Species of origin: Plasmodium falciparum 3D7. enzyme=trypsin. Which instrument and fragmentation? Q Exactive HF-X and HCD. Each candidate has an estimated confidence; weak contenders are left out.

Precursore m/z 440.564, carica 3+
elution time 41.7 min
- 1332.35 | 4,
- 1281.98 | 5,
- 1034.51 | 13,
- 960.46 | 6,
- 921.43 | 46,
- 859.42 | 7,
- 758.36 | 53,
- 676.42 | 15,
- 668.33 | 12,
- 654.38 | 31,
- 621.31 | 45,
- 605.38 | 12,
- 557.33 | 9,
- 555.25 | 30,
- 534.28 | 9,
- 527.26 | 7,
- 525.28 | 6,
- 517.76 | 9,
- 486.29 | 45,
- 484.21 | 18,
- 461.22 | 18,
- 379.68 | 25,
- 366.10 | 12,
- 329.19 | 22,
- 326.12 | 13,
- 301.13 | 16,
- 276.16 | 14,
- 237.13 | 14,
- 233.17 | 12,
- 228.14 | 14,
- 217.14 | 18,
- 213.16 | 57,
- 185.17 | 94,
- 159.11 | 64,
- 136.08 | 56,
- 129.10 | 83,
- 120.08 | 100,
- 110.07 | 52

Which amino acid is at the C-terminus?
Arginine, i.e. R.

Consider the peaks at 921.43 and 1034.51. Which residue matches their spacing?
With a residue mass of 113.08, leucine or isoleucine (L/I) matches the gap of 113.08.

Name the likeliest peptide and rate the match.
{"VSVIYHSDMIR": 0.99}

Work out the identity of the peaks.
- H immonium, 110.07
- Y immonium, 136.08
- a2, 159.11
- y6^2+, 379.68
- y7^2+, 461.22
- y8^2+, 517.76
- y4, 534.28
- y5, 621.31
- y6, 758.36
- y7, 921.43
- y8, 1034.51

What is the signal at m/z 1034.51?
That peak, m/z 1034.51, is y8: the last 8 residues (IYHSDMIR), charge 1+.

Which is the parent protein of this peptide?
Serine/threonine-protein phosphatase PGAM5, mitochondrial (PF3D7_0413500, Q8I1V2), residues 150 to 160.

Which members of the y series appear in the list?
y4, y5, y6, y7 and y8.